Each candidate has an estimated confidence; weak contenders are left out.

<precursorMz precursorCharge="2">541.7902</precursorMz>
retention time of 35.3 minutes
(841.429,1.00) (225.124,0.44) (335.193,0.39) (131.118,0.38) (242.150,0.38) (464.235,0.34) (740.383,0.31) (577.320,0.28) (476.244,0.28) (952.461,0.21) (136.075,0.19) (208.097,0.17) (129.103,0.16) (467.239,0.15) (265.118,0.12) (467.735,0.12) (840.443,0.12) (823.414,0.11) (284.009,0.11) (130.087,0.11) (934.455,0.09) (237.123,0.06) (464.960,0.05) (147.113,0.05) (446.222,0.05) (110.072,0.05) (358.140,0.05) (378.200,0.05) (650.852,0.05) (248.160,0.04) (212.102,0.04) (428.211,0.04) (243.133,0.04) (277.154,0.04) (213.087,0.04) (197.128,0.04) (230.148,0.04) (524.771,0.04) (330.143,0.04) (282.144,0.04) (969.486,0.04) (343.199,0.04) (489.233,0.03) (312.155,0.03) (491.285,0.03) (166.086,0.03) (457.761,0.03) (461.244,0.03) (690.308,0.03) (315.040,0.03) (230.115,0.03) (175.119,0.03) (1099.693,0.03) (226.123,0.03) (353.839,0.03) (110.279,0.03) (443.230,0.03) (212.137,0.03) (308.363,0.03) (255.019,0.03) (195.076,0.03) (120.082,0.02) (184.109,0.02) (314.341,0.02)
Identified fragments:
- y7, 841.429
- b2-NH3, 225.124
- y3, 335.193
- b2, 242.150
- y4, 464.235
- y6, 740.383
- y5, 577.320
- y8-H2O++, 476.244
- y8-NH3, 952.461
- immonium Y, 136.075
- y1-H2O, 129.103
- internal TY, 265.118
- y7-H2O, 823.414
- y1-NH3, 130.087
- internal TY-CO, 237.123
- y1, 147.113
- y4-H2O, 446.222
- internal TYL, 378.200
- y2, 248.160
- internal QT-H2O, 212.102
- internal LQ[Deamidated], 243.133
- internal YL, 277.154
- y2-H2O, 230.148
- y8, 969.486
- b3, 343.199
- b4-NH3, 489.233
- internal QT, 230.115
Ranked matches:
- IQTYLQ[Deamidated]STK: almost certain
Formula: C48H79N11O17 | Intensity explained: 70% | Backbone bonds with an ion: 8 of 8 | Taxon: Homo sapiens | Measured neutral mass: 1081.566 Da | Order not shown by the fragments: none

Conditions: Species: Homo sapiens. Enzyme: trypsin. The technique used to fragment the peptides was HCD.